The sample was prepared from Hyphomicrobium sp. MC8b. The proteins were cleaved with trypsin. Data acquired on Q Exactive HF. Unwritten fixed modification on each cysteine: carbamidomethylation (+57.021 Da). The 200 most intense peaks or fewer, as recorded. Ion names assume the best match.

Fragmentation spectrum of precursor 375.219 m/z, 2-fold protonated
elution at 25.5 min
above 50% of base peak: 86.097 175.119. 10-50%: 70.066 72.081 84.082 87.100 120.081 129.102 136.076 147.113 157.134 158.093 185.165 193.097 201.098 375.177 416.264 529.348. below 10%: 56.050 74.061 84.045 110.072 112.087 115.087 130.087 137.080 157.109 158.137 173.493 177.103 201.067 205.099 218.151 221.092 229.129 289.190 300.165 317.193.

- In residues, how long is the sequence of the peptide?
  The peptide is 7 residues long.

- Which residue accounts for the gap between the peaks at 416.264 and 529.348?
  The separation is 113.084, consistent with leucine or isoleucine (L/I) at residue mass 113.084.

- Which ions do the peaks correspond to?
  - y1, 175.119
- y3, 317.193
- y4, 416.264
- y5, 529.348
- b2, 221.092
- y1-H2O, 157.109
- y1-NH3, 158.093
- y2-NH3, 229.129
- y3-NH3, 300.165
- a2, 193.097
- immonium V, 72.081
- immonium L/I, 86.097
- immonium R-NH3, 112.087
- immonium Y, 136.076
- immonium L/I iso1, 87.100
- immonium Y iso1, 137.080

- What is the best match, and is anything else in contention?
  1. GYIVAAR (0.95)

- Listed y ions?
  y1, y3, y4 and y5.

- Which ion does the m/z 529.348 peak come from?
  m/z 529.348 represents y5, namely the last 5 residues (IVAAR), charge 1+.